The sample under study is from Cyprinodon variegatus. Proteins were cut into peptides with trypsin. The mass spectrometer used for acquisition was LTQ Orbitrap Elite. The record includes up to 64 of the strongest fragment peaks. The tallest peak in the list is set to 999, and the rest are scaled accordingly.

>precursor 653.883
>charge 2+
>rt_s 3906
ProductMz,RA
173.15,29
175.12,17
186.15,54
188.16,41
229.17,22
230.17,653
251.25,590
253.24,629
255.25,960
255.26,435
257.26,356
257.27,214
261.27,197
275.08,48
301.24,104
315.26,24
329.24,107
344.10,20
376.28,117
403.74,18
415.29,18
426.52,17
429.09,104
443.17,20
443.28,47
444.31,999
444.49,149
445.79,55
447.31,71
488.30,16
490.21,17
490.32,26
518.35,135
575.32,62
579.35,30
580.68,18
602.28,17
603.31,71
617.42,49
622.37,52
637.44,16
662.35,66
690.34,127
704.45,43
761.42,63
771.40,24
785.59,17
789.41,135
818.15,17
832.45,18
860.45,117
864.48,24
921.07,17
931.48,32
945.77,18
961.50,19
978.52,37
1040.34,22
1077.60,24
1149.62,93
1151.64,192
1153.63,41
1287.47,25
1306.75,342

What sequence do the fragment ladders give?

Taking the precursor at m/z 653.883 with its charge of 2+, we get a neutral mass of 1305.751 Da.

y ladder as read from the C-terminus, with water plus a proton (19.018) as the base:
y1 376.28: +357.26 = K(+229.16)
y2 447.31: +71.03 = A
y3 518.35: +71.04 = A
y4 617.42: +99.07 = V
y5 704.45: +87.03 = S
y6 864.48: +160.03 = C(+57.02)
y7 978.52: +114.04 = N
From the final y ion to the whole peptide (MH+): 328.24 = V with the terminal +229.16

The b ions, taken from the N-terminus, build up from a proton (1.007):
b1 329.24: +328.23 = V with the terminal +229.16
b2 443.28: +114.04 = N
b3 603.31: +160.03 = C(+57.02)
b4 690.34: +87.03 = S
b5 789.41: +99.07 = V
b6 860.45: +71.04 = A
b7 931.48: +71.03 = A
What is left from the last b ion to MH+ less water: 357.27 = K(+229.16)

Spectrum assigned to [TMT6plex]-VNC[Carbamidomethyl]SVAAK[TMT6plex] (calc. 1305.748 Da).

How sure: very high
Peak identities: 376.28 y1; 447.31 y2; 518.35 y3; 617.42 y4; 704.45 y5; 864.48 y6; 978.52 y7; 329.24 b1; 443.28 b2; 603.31 b3; 690.34 b4; 789.41 b5; 860.45 b6; 931.48 b7; 961.50 y7-NH3; 771.40 b5-H2O; 301.24 a1; 415.29 a2; 575.32 a3; 662.35 a4; 761.42 a5; 832.45 a6; 1306.75 parent; 230.17 cleaved tag